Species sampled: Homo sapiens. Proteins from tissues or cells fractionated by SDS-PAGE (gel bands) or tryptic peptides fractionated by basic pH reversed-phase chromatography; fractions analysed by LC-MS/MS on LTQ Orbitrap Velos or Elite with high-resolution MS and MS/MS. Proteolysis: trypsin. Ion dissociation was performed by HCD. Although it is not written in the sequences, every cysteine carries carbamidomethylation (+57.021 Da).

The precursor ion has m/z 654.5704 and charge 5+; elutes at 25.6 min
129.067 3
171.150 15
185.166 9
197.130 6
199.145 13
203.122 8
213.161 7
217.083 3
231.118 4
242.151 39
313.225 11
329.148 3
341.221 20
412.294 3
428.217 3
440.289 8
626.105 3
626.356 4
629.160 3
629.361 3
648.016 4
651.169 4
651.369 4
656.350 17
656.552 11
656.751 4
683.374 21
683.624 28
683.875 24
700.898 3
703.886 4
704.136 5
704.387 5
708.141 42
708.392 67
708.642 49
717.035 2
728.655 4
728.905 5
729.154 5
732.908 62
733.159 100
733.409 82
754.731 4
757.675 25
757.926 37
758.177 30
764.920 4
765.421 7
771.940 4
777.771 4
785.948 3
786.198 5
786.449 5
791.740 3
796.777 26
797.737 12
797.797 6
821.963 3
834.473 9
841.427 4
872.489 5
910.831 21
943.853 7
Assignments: 242.151 = b3, 796.777 = y23^3, 910.831 = y26^3, 341.221 = b4, 313.225 = a4, 834.473 = y24^3, 440.289 = b5, 943.853 = y27^3, 771.940 = y14^2, 651.169 = p-NH3^5, 777.771 = y22^3, 651.369 = p-NH3^5+i, 412.294 = a5, 129.067 = b2
Assignment: GALVVVNDLGGDFKGVGKGSLAADKVVEEIRR
Certainty: 90%
PTMs: none; Elemental formula: C143H242N42O45; Theoretical neutral mass: 3267.7939 Da; Intensity explained: 17%; Protein: Peroxisomal multifunctional enzyme type 2 (HSD17B4, P51659); Residues: 33-64; Taxon: Homo sapiens; Precursor neutral mass: 3267.816 Da; Order not fixed by the main ion series: G1-A2, N7-D8, G11-K18, G19-R32